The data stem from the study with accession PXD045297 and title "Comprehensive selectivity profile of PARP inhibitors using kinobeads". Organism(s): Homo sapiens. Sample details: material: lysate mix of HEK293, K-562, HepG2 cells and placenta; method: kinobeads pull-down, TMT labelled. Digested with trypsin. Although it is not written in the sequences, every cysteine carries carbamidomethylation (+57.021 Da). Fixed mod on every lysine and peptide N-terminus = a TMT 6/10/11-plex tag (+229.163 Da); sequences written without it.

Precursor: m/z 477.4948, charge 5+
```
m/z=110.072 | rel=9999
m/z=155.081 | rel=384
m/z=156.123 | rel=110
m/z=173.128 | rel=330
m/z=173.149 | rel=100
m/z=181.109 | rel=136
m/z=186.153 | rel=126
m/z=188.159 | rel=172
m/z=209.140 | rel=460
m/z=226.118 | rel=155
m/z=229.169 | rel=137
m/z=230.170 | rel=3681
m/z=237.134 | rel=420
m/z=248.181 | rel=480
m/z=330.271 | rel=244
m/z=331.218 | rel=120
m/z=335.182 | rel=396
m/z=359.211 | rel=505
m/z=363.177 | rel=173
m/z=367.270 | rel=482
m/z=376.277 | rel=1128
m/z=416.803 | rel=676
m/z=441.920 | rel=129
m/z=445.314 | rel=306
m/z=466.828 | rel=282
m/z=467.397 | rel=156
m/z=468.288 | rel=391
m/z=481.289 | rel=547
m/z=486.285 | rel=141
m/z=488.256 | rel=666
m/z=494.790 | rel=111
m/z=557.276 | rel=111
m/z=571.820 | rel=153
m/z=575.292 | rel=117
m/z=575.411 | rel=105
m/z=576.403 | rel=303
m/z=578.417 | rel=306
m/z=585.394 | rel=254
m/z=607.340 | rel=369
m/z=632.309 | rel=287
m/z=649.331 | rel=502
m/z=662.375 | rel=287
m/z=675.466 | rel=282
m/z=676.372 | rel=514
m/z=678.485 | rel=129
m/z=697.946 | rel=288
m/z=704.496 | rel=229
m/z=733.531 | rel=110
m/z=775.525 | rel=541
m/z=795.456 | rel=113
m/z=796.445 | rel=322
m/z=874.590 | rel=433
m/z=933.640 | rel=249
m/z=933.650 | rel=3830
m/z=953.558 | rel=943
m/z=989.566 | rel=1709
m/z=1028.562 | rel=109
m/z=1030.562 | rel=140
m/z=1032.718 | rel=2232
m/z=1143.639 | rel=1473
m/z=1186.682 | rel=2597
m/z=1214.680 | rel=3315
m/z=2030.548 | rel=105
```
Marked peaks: immonium H = 110.07, PG internal = 155.08, HV-CO internal = 209.14, PGA internal = 226.12, tag ion = 230.17, HV internal = 237.13, a1 = 331.22, b1 = 359.21, PGAH internal = 363.18, y2++ = 367.27, y1 = 376.28, y3++ = 416.80, b5-H2O++ = 486.29, b2 = 488.26, b3-H2O = 557.28, b3 = 575.29, y6++ = 585.39, b4 = 632.31, b9++ = 676.37, y9++ = 697.95, y2 = 733.53, y4 = 933.65, b5 = 989.57, y5 = 1032.72, b7 = 1143.64, a8 = 1186.68, b8 = 1214.68
Candidate: EESGKPGAHVTVKK, 0.99
Mods: only the fixed ones
Explained intensity: 79%
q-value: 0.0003
Protein's organism: Homo sapiens
Precursor neutral mass: 2382.438 Da
Residues the ladder does not order: P6-G7